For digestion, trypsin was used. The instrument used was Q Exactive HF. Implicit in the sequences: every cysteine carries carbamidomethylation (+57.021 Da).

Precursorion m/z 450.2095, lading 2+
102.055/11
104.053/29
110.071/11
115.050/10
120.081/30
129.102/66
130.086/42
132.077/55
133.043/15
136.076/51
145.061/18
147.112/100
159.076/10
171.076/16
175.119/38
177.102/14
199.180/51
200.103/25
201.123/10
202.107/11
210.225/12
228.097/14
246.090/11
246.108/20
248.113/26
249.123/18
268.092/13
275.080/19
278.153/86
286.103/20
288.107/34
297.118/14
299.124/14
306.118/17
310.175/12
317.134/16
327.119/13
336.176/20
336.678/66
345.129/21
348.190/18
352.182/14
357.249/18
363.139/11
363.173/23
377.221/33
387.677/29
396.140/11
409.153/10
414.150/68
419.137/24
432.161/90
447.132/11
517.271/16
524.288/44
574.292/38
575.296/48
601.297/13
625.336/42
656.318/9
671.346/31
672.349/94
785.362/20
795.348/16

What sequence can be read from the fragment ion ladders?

The precursor ion (m/z 450.2095, charge 2+) has a neutral mass of 898.404 Da.

y series, read from the C-terminus, beginning at water plus a proton (19.018):
y1 147.112: +128.094 = K
y2 278.153: +131.041 = M
y3 377.221: +99.068 = V
y4 524.288: +147.067 = F
y5 625.336: +101.048 = T
y6 785.362: +160.026 = C(+57.02)
Taking the last y ion from MH+ leaves 114.05 = N

The peptide NCTFVMK is the match, with a theoretical mass of 898.404 Da.

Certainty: confident
Ion assignments: immonium M = 104.053, immonium F = 120.081, y(1)-H2O = 129.102, y(1)-NH3 = 130.086, immonium C(cam) = 133.043, y(1) = 147.112, b(2) = 275.080, y(2) = 278.153, internal TFV = 348.190, y(3) = 377.221, internal CTF = 409.153, y(4) = 524.288, y(5) = 625.336, y(6) = 785.362